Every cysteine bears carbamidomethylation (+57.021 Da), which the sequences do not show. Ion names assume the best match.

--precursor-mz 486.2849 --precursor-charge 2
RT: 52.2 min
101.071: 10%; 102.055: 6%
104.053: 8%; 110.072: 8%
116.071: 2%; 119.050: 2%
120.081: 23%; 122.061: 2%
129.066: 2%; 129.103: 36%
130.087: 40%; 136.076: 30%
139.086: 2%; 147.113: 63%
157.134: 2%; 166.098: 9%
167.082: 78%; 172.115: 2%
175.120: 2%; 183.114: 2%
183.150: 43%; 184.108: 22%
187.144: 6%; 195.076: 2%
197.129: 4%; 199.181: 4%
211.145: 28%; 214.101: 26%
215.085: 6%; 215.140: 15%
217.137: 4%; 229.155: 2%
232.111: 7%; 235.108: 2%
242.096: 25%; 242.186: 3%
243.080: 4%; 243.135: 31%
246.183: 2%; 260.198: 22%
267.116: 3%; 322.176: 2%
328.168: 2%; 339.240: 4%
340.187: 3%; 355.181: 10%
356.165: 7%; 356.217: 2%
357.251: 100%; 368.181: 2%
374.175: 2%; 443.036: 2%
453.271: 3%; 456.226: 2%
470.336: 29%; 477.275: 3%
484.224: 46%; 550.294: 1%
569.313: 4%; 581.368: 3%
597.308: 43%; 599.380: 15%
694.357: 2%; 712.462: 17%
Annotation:
y3+: 357.251
y1+: 147.113
b4-H2O+: 484.224
b5-H2O+: 597.308
internal LP-CO: 183.150
y1-NH3+: 130.087
y1-H2O+: 129.103
internal LE: 243.135
y4+: 470.336
internal LP: 211.145
b2-H2O+: 242.096
y2+: 260.198
y6+: 712.462
internal LE-CO: 215.140
y5+: 599.380
a1+: 101.071
b3-H2O+: 355.181
imm(M): 104.053
a2+: 232.111
b3-NH3+: 356.165
imm(E): 102.055
b2-NH3+: 243.080
y3-H2O+: 339.240
precursor-H2O++: 477.275
y5-H2O+: 581.368
y2-H2O+: 242.186
internal ELP: 340.187
internal LELP: 453.271
b6-H2O+: 694.357
internal ELP-H2O: 322.176
internal MLE: 374.175
internal LEL: 356.217
Candidates:
#1 QMLELPLK (very strong)
PTMs: none
Molecular formula: C44H78N10O12S
Theoretical neutral mass: 970.5521 Da
Share of listed intensity explained: 71%
Backbone bonds with an ion: 6 of 7
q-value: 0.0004
Source protein: Uncharacterized protein (FUT82_07425, A0A0B7GVD1)
Residues: 8-15

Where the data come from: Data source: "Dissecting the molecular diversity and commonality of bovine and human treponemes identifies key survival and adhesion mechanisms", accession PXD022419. Conditions of this sample: material: cell pellet. The enzyme used for digestion was trypsin. Instrument: Q Exactive.